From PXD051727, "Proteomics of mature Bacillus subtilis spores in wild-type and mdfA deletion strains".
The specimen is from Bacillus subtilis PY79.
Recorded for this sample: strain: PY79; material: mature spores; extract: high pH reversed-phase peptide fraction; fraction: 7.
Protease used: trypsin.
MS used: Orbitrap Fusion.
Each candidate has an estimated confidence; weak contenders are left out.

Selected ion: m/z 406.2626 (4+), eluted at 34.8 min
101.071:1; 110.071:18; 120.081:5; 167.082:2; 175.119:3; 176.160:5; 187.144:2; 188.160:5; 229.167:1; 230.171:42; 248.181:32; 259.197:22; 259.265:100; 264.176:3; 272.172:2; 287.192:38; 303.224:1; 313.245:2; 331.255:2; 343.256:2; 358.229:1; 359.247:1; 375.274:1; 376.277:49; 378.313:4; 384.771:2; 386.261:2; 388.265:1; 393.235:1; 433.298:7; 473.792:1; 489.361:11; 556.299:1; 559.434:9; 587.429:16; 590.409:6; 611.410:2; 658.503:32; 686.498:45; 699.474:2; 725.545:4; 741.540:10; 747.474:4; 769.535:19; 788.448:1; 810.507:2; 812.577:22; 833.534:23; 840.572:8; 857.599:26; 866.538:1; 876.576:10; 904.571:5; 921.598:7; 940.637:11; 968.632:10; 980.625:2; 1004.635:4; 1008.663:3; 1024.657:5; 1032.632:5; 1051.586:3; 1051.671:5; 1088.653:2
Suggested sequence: (tmt)-K(tmt)VM(ox)AQTIK(tmt) (0.99)
Modifications: a TMT 6/10/11-plex tag on the N-terminus, a TMT 6/10/11-plex tag on K1, oxidation on M3 and a TMT 6/10/11-plex tag on K8; Molecular formula: C64[13C]12H135N14[15N]3O18S; Error: +0.5 ppm; Backbone bonds with an ion: 7 of 7; Precursor neutral mass: 1621.021 Da; Residues the ladder does not order: none
Annotated peaks: 376.277: y1; 489.361: y2; 590.409: y3; 587.429: b1; 686.498: b2; 833.534: b3; 904.571: b4; 1032.632: b5; 359.247: y1-NH3; 287.192: y3-NH3++; 769.535: b3-CH4SO; 840.572: b4-CH4SO; 968.632: b5-CH4SO; 559.434: a1; 658.503: a2; 876.576: a4; 1004.635: a5; 101.071: imm. Q; 230.171: whole tag